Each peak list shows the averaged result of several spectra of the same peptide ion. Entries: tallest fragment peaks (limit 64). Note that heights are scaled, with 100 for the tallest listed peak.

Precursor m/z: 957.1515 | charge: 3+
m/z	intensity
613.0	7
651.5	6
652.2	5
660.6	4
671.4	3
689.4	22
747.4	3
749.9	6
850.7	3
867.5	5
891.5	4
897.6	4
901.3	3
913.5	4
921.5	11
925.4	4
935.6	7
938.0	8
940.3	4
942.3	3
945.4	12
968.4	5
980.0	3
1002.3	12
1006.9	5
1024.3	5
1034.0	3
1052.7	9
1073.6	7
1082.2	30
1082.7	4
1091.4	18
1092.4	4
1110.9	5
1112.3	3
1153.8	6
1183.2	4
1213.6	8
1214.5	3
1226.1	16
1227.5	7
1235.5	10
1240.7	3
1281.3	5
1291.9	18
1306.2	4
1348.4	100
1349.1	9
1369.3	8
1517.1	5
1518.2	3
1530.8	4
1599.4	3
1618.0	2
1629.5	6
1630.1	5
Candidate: SGITC(cam)AVPAGENLVFLGSQTTDSYLLR (prob. 0.90)
Modifications: carbamidomethylation on C5
Matched intensity: 55%
Organism: Schizosaccharomyces pombe
Order not shown by the fragments: S1-V7, P8-L16, G17-T20
Peak annotations:
651.5  y5
671.4  b7-H2O
689.4  b7
867.5  y7
1002.3  b20++
1052.7  b21++
1082.2  y20-H2O++
1091.4  y20++
1153.8  b23++
1226.1  b24-H2O++
1235.5  b24++
1240.7  y11
1291.9  b25++
1348.4  b26++

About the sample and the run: This one is from Schizosaccharomyces pombe. Ions fragmented via CID. Expect fragment mass errors of up to 0.5 m/z.